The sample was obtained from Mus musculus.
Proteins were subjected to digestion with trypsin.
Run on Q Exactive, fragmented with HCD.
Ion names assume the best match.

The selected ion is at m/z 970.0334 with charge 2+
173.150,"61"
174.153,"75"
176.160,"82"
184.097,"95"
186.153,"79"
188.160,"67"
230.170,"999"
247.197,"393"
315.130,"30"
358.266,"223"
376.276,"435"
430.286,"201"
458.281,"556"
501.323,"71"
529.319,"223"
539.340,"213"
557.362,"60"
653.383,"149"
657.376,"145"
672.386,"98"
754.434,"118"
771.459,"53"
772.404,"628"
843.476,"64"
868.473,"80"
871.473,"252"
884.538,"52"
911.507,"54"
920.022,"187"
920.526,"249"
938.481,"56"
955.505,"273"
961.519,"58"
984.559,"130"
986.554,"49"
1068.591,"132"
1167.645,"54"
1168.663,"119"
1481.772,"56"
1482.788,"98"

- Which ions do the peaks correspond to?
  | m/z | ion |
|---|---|
| 376.276 | y1 +K[+229.1629] |
| 539.340 | y2 +Y |
| 653.383 | y3 +N |
| 754.434 | y4 +T |
| 868.473 | y5 +N |
| 955.505 | y6 +S |
| 1068.591 | y7 +I |
| 1481.772 | y11 |
| 458.281 | b1 +[+229.1629]-K[+100.0160] |
| 529.319 | b2 +A |
| 657.376 | b3 +Q |
| 772.404 | b4 +D |
| 871.473 | b5 +V |
| 984.559 | b6 +I |
| 358.266 | y1-H2O |
| 938.481 | y6-NH3 |
| 430.286 | a1 |
| 501.323 | a2 |
| 843.476 | a5 |
| 961.519 | p-NH3^2 |
| 315.130 | AQD internal |
| 230.170 | cleaved tag |
| 1482.788 | y11+i |

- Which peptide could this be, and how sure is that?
  [+229.1629]-K[+100.0160]AQDVISNTNYK[+229.1629] [90%]

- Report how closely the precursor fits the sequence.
  With a calculated m/z of 970.0305, the error comes to +3.0 ppm.

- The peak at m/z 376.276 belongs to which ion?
  m/z 376.276 is due to y1, that is, the last residue (K), charge 1+.